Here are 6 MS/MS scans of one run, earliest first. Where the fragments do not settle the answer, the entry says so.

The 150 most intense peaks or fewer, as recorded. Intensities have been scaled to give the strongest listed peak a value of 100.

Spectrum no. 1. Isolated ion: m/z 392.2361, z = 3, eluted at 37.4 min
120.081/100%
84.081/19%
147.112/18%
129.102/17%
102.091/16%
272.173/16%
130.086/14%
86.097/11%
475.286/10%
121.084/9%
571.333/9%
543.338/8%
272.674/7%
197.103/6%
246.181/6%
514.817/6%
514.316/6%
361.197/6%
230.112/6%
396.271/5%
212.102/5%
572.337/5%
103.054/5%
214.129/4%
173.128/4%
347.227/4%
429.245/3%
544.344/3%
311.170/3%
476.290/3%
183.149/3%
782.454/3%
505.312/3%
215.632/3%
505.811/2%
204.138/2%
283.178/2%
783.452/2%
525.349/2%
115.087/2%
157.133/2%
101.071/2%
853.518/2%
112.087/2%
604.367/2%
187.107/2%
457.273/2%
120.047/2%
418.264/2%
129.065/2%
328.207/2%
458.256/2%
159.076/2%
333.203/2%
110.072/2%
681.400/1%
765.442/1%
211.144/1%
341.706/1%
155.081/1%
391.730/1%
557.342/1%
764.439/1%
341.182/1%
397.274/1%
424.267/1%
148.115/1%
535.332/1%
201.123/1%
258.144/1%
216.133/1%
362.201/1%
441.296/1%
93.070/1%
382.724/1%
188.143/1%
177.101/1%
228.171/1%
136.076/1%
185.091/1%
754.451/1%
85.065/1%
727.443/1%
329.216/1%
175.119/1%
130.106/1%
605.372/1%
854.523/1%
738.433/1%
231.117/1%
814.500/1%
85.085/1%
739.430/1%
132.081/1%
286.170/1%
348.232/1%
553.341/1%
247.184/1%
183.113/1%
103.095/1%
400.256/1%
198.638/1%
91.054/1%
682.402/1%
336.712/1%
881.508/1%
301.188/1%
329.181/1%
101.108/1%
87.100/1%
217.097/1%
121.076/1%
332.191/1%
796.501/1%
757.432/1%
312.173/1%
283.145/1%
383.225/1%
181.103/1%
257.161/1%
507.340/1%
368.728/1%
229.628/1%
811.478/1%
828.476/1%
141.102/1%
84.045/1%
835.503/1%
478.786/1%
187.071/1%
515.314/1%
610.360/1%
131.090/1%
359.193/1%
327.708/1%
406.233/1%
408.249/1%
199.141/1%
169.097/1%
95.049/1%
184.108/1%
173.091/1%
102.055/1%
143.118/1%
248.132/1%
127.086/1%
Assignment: MARVIVITSGK
Posterior probability: 60%
Lower-ranked matches: -
Ions assigned:
Imm-K-NH3: 84.081
Imm-K-NH3+i: 85.085
Imm-L/I: 86.097
Imm-L/I+i: 87.100
Imm-K: 101.108
Imm-R-NH3: 112.087
y1-H2O: 129.102
y1-NH3: 130.086
y1-H2O+i: 130.106
y1-NH3+i: 131.090
y1: 147.112
y1+i: 148.115
y2-NH3: 187.107
y2: 204.138
b4²⁺: 229.628
b5²⁺: 286.170
b3-H2O: 341.182
b3: 359.193
y8-NH3²⁺: 400.256
b4: 458.256
b5: 571.333
b5+i: 572.337
y6: 604.367
y6+i: 605.372

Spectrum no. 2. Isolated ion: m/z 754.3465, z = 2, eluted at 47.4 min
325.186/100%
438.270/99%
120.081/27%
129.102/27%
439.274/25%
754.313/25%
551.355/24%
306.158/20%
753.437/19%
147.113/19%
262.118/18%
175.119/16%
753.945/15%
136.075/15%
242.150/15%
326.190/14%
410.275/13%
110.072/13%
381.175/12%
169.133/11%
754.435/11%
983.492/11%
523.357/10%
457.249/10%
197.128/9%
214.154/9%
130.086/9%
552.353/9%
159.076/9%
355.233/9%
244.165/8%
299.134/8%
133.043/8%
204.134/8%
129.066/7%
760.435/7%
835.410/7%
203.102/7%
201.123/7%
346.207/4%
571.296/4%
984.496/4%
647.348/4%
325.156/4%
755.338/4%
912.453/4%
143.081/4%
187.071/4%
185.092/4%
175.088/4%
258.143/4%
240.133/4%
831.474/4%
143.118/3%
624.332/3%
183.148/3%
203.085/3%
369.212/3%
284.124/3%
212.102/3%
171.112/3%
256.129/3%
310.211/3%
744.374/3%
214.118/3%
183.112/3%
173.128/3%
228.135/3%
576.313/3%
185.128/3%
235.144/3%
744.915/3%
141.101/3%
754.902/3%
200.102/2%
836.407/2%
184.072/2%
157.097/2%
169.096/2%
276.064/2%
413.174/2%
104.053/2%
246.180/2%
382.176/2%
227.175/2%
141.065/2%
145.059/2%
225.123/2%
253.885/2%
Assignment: AGSC[Carbamidomethyl]DDAALAMVAQK
Posterior probability: 90%
Lower-ranked matches: -
Cleavages seen: 7 of 14
Residues the ladder does not order: A1-G2, S3-A7, M11-V12, A13-Q14
Ions assigned:
Imm-M: 104.053
b2: 129.066
y1-H2O: 129.102
y1-NH3: 130.086
Imm-C(cam): 133.043
y1: 147.113
y2-NH3: 258.143
y3: 346.207
y5: 576.313
y6: 647.348
y7: 760.435
y8: 831.474

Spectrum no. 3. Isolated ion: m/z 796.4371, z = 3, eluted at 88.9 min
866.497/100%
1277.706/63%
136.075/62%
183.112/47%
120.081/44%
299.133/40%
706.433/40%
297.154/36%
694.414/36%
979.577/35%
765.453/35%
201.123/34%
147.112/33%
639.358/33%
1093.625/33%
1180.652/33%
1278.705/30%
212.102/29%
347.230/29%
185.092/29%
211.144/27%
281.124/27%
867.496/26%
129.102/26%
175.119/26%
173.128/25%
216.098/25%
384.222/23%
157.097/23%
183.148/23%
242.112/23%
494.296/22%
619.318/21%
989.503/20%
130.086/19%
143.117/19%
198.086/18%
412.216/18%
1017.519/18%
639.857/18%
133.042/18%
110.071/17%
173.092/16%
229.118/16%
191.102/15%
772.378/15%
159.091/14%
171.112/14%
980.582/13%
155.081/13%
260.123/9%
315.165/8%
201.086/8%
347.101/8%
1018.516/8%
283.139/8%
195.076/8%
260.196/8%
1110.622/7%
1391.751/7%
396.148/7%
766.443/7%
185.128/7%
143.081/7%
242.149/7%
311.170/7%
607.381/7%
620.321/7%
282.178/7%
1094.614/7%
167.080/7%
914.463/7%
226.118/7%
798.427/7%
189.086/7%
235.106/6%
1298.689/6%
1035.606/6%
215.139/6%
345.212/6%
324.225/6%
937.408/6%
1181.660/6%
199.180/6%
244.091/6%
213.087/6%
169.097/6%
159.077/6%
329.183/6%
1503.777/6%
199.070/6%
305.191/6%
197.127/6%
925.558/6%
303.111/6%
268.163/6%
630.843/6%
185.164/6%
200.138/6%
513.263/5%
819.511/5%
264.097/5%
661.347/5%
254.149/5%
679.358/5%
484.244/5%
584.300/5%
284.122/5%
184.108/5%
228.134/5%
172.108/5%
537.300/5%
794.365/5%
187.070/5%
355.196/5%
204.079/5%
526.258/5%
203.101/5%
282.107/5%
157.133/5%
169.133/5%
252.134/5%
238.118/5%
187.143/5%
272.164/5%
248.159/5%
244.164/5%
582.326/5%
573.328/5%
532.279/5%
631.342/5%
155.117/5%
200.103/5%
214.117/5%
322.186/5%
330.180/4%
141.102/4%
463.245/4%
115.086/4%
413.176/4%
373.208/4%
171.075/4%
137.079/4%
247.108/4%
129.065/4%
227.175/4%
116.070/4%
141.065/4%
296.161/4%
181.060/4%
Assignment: unknown

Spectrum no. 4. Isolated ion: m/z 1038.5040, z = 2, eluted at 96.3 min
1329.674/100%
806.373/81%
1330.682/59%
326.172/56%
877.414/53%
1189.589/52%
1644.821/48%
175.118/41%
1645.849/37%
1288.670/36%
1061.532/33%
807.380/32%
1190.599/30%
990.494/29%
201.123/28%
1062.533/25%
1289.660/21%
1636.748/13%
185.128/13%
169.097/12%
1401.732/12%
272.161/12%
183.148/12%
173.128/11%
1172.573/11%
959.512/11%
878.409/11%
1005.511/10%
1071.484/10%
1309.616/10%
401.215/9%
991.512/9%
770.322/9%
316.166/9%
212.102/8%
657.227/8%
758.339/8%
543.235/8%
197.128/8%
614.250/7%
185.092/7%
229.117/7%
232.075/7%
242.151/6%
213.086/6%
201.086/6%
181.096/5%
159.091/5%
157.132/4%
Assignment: unknown

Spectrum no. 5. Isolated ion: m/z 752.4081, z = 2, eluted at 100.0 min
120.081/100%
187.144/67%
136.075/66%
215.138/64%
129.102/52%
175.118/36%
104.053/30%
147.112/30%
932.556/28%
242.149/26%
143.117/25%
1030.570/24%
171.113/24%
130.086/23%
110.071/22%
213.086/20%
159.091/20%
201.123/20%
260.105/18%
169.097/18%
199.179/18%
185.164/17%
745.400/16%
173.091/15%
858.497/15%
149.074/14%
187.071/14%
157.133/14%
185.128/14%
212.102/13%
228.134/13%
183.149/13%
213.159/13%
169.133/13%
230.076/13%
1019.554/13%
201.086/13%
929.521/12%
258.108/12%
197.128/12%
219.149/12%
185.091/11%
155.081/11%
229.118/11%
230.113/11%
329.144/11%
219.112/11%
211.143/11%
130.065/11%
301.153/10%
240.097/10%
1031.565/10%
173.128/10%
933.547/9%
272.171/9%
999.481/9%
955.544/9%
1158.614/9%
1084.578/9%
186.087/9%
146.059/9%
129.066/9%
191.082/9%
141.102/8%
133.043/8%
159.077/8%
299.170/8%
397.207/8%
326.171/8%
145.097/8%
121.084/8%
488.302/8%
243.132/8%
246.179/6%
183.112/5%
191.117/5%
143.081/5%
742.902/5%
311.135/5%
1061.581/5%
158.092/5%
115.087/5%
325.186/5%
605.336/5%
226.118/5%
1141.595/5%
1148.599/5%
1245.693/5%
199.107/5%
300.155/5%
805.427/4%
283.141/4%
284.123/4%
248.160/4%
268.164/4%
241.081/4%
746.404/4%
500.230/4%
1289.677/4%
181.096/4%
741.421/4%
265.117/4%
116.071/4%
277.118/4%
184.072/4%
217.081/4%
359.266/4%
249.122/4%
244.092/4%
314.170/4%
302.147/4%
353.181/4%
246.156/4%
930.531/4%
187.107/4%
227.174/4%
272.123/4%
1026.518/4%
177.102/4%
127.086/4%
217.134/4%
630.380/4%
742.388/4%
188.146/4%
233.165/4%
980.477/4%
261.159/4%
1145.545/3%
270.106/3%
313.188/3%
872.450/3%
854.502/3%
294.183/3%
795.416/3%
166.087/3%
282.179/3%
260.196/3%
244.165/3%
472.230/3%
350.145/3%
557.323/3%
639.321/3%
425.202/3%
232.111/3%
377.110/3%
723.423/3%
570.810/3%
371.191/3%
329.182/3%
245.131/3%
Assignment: unknown

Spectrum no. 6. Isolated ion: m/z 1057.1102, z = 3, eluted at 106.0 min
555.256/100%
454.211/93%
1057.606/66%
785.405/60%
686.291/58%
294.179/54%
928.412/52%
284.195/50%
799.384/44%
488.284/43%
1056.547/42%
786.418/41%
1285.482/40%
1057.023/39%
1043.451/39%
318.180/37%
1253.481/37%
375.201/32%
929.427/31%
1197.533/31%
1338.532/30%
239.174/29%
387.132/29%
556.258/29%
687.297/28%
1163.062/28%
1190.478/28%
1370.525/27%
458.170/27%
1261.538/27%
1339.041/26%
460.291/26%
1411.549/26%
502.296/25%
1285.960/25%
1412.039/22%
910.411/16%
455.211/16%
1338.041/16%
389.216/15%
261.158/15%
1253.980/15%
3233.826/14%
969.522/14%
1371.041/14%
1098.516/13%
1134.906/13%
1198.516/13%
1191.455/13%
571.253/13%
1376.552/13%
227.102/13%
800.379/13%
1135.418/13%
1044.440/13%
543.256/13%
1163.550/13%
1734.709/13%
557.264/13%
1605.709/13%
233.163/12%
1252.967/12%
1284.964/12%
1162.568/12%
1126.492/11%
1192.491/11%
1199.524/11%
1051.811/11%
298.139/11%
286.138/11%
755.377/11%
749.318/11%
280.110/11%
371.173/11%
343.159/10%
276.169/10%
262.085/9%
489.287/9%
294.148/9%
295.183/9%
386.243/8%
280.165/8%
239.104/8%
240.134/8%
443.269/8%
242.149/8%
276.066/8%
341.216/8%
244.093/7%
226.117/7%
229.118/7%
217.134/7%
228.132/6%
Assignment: no peptide assigned

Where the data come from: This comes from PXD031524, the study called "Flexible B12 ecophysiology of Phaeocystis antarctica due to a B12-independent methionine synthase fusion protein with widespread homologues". Derived from Phaeocystis antarctica. The peptides result from digestion with trypsin. MS used: Q Exactive.